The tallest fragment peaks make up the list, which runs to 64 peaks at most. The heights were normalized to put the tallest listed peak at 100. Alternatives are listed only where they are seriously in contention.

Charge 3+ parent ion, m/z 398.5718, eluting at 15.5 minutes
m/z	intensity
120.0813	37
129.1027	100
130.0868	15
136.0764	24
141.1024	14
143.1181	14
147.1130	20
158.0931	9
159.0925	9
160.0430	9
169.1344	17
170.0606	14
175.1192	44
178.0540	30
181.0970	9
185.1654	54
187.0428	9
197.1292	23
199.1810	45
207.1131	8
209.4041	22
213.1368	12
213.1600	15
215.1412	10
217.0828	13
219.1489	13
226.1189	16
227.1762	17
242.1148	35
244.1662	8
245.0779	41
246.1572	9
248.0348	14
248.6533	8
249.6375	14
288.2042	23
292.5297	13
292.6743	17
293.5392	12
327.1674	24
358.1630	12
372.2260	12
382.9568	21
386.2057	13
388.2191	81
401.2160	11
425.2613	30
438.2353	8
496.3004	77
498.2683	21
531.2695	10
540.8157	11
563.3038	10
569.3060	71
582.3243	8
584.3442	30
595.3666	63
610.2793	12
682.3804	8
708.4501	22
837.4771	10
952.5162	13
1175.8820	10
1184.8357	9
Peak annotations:
496.3004  y4
595.3666  y5
175.1192  y1
425.2613  y3
288.2042  y2
708.4501  y6
952.5162  y8
358.1630  int(DEI)
213.1368  y3^2
540.8157  y9^2
158.0931  y1-17
582.3243  b5-17
248.6533  y4^2
Putative peptide: LKDEIVAHLR
Conf.: 99%
Mods: none | Chemical formula: C53H92N16O15 | Precursor error: +0.6 ppm | Intensity explained: 23% | Backbone bonds with an ion: 8 of 9 | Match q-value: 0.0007 | Neutral mass: 1192.694 Da | Order taken from the database: D3-E4

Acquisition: Sample: Mus musculus. The study examines how Bclaf1 drives pathological cardiac hypertrophy and heart failure with reduced ejection fraction in mice, acting with the splicing factor Srsf2 on Hand2 pre-mRNA splicing. The two mass spectrometry runs are in-gel digests of stained protein bands, likely from a pull-down used to identify Bclaf1 interaction partners. Sample conditions: extract: gel band, in-gel tryptic digest. Enzyme: trypsin. Acquisition details: instrument Q Exactive, fragmentation HCD.